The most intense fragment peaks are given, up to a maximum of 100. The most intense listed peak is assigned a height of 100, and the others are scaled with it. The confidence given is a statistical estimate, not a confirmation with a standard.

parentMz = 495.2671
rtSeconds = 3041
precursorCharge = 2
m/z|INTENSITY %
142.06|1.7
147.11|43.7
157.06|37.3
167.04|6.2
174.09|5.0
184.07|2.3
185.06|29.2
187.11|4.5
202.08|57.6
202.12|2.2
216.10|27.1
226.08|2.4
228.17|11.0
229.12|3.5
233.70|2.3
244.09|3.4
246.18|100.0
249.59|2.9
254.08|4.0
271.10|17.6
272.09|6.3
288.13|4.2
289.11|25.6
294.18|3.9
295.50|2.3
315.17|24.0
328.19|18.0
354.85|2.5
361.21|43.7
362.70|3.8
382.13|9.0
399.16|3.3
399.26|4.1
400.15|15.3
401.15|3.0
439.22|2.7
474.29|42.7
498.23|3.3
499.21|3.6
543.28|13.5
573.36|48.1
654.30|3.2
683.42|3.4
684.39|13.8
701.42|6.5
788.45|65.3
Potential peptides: {"SNSQVIDVK": "99%"}
Modified residues: none
Monoisotopic mass: 988.5189 Da
Error: +0.7 ppm
Share of listed intensity explained: 83%
Bonds covered: 7 of 8
Fragment assignments: 147.11 (y1) | 174.09 (a2) | 184.07 (b2-H2O) | 185.06 (b2-NH3) | 202.08 (b2) | 216.10 (int SQ) | 228.17 (y2-H2O) | 229.12 (int ID) | 246.18 (y2) | 271.10 (b3-H2O) | 272.09 (b3-NH3) | 289.11 (b3) | 315.17 (int SQV) | 328.19 (int VID) | 361.21 (y3) | 399.16 (b4-H2O) | 400.15 (b4-NH3) | 474.29 (y4) | 498.23 (b5-H2O) | 499.21 (b5-NH3) | 573.36 (y5) | 684.39 (y6-NH3) | 701.42 (y6) | 788.45 (y7)

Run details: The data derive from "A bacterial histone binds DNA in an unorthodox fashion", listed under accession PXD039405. Recorded for this sample: organism: Bdellovibrio bacteriovorus; material: cells; extract: whole cell extract; method: Q Exactive, HCD, 120 min gradient. Peptides were generated by digestion with trypsin. The fragments were produced by HCD.